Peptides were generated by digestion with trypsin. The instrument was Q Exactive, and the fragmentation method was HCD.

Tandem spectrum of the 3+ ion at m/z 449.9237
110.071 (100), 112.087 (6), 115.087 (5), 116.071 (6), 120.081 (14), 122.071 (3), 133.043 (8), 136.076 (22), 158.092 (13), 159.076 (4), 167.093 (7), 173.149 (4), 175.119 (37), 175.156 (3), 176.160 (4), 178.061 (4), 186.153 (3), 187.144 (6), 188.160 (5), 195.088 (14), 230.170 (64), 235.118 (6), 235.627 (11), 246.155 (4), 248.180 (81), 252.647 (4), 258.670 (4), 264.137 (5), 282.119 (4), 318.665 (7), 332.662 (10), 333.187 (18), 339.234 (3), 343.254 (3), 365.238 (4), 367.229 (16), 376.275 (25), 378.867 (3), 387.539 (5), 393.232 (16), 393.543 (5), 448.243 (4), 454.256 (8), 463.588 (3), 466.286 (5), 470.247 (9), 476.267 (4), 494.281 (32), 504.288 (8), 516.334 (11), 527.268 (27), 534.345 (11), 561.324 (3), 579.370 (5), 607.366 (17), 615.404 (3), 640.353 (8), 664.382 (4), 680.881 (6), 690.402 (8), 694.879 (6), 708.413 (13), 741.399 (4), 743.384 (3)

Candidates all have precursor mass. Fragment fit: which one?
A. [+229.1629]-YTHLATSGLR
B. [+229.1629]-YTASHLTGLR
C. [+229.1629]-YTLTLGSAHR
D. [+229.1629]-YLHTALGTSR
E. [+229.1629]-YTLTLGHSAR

Option E, [+229.1629]-YTLTLGHSAR. The counts of b and y ions that match are 3 for A, 3 for B, 11 for C, 2 for D and 13 for E.

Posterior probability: 99%
Fragment ions: immonium H at 110.071; tag ion at 230.170; y1 at 175.119; b2 at 494.281; y5 at 527.268; immonium Y at 136.076; y3 at 333.187; b3 at 607.366; b1 at 393.232; int GH at 195.088; b4 at 708.413; y1-NH3 at 158.092; y4++ at 235.627; y4 at 470.247; y6 at 640.353; b4-H2O at 690.402; int GH-CO at 167.093; immonium R-NH3 at 112.087; a2 at 466.286; y5++ at 264.137; a3 at 579.370; a1 at 365.238; y7 at 741.399; y2 at 246.155; int SA at 159.076; b2-H2O at 476.267; int GHS at 282.119